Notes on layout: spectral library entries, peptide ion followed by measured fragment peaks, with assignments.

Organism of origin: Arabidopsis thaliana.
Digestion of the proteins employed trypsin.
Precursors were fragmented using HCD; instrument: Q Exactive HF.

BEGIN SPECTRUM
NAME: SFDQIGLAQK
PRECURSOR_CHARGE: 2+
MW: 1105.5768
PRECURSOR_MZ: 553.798
M/Z;Intensity %;annotation
102.056;6.1;
104.053;7.7;
110.071;32.4;
120.081;48.3;F immonium
127.086;15.5;
129.102;18.8;y(1)-H2O
130.086;13.1;y(1)-NH3
133.061;3.9;
136.076;26.7;
143.118;15.4;
147.113;18.9;y(1)
155.082;7.6;
159.092;6.8;
174.055;5.7;
175.119;13.4;
184.073;3.3;
199.180;4.8;
201.123;4.2;
202.083;3.9;
207.092;5.1;
207.113;100.0;a(2)
232.279;3.1;
235.107;29.2;b(2)
244.093;7.8;int DQ
258.144;7.3;y(2)-NH3
275.171;4.3;y(2)
282.106;3.5;
290.148;3.5;
301.971;28.1;
305.181;4.9;
346.207;17.9;y(3)
350.134;13.6;b(3)
367.163;4.0;
367.236;4.3;
377.144;3.6;
392.213;17.1;
426.219;3.7;
478.191;4.3;b(4)
516.315;30.9;y(5)
523.253;22.8;
629.399;17.0;y(6)
728.291;3.3;
740.425;5.0;y(7)-NH3
757.460;6.3;y(7)
765.323;12.0;
804.316;6.1;
805.338;3.5;
857.467;4.3;
871.317;7.5;
872.484;29.9;y(8)
1018.431;4.7;
END SPECTRUM
Certainty: confident, 99%

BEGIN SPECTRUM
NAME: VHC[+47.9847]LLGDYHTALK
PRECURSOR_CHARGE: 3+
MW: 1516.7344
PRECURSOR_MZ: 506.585
M/Z;Intensity %;annotation
102.055;5.3;
110.072;35.6;H immonium
120.081;22.9;
129.102;33.2;y(1)-H2O
130.086;27.4;y(1)-NH3
136.076;97.7;Y immonium
147.113;45.8;y(1)
166.061;22.7;
175.120;14.6;
185.165;15.1;
199.181;7.8;int LL-CO
209.140;8.6;a(2)
210.006;24.4;
213.160;16.2;
215.140;4.6;
220.108;14.8;
227.175;4.6;int LL
237.136;47.1;b(2)
251.101;5.4;
260.199;14.2;y(2)
274.185;8.1;
277.119;38.9;
280.176;12.5;
285.175;19.3;y(5)++
289.060;24.9;int HC[+47.9847]
301.131;6.2;int YH
302.079;13.0;
306.155;14.4;
331.234;6.1;y(3)
342.205;4.6;
366.706;48.2;y(6)++
388.128;59.8;b(3)
393.742;5.5;
402.146;20.2;int HC[+47.9847]L
405.231;4.7;
419.241;39.8;
424.222;8.1;y(7)++
427.287;5.5;
432.282;28.4;y(4)
440.258;5.1;
443.724;20.8;y(8)-H2O++
452.730;100.0;y(8)++
487.233;19.0;
501.212;61.8;b(4)
509.272;29.2;y(9)++
515.227;5.7;int HC[+47.9847]LL
549.271;4.8;
562.353;5.7;
563.355;6.6;
566.315;6.0;
569.340;18.3;y(5)
574.230;5.8;
586.297;7.0;
590.348;8.2;
591.352;14.3;
614.298;13.4;b(5)
627.255;5.5;
666.347;4.6;
702.330;6.2;
732.400;7.8;y(6)
758.353;14.6;
763.395;5.1;
847.433;5.8;y(7)
904.459;29.3;y(8)
END SPECTRUM
Certainty: probable, 90%